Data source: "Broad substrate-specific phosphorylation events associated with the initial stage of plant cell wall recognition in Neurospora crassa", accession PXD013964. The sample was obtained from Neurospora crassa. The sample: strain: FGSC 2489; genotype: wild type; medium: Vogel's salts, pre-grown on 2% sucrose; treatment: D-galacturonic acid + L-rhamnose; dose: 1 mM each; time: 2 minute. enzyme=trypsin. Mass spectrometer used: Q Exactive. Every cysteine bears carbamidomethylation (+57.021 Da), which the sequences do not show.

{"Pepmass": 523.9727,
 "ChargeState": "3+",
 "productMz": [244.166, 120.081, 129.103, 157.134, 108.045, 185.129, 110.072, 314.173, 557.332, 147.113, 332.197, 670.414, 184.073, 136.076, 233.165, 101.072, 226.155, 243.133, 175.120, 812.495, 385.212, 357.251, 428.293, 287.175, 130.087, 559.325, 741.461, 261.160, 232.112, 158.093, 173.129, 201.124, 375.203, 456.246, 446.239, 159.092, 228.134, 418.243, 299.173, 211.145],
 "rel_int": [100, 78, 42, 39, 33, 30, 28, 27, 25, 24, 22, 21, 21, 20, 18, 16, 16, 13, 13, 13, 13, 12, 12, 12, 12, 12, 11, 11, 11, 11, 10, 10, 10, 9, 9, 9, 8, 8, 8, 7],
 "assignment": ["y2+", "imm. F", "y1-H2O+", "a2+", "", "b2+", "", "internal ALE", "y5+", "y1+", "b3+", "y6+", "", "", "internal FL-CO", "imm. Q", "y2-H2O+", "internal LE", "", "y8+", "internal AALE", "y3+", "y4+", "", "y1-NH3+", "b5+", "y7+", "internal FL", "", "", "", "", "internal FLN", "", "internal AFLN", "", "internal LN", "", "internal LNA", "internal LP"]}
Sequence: LAFLNAQAALEALPK
Confidence in the match: 99%
Modified residues: none
Theoretical neutral mass: 1568.8926 Da
Mass error: +2.3 ppm
Cleavages seen: 11 of 14
Source protein: glycerol-3-phosphate dehydrogenase (NCU05454, F5HHQ6)
Residues: 594-608
Protein's organism: Neurospora crassa
Stretches of unproven order: L1-A2, L4-N5, A6-Q7